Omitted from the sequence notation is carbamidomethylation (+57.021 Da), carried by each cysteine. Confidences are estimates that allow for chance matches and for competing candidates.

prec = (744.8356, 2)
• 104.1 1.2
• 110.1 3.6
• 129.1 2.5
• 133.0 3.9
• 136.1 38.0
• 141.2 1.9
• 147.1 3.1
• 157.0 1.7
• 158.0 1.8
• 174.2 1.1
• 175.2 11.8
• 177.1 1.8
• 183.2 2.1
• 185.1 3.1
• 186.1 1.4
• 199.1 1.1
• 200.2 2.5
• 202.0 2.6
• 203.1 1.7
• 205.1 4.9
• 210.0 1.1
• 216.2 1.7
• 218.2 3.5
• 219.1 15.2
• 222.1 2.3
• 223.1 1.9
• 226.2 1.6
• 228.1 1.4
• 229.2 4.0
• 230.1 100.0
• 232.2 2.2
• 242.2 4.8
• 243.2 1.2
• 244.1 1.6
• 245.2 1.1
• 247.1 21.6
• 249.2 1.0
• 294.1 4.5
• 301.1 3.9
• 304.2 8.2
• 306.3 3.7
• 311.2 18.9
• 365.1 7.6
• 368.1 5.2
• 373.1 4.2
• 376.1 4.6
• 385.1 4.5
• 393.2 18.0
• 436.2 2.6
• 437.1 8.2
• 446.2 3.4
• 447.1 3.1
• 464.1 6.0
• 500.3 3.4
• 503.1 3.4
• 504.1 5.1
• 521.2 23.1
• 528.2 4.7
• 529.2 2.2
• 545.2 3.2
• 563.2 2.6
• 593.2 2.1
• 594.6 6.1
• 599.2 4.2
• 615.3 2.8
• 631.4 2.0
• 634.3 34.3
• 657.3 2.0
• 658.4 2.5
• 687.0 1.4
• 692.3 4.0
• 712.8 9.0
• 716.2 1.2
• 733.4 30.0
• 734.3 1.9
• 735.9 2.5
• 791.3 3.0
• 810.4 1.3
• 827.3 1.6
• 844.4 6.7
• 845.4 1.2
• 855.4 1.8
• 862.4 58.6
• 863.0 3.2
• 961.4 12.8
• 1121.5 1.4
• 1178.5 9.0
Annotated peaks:
ion	m/z
y1	175.2
y2	306.3
y3	393.2
y4	521.2
y5	634.3
y6	733.4
y7	862.4
y8	961.4
y10	1178.5
b2	311.2
b3	368.1
b4	528.2
y3-NH3	376.1
y7-H2O	844.4
a5	599.2
p-H2O++	735.9
y6 iso1	734.3
Match: YM(+15.99)GCVEVLQSMR
Confidence in the match: near certain
Mods: oxidation on M2
Chemical formula: C61H101N17O20S3
Calculated mass: 1487.6571 Da
Bond coverage: 10 of 11
Measured neutral mass: 1487.657 Da

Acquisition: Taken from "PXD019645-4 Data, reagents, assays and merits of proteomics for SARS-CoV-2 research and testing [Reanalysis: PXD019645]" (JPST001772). The digesting enzyme was trypsin. MS instrument: Orbitrap Fusion Lumos. Fragment m/z values are accurate only to about 0.5.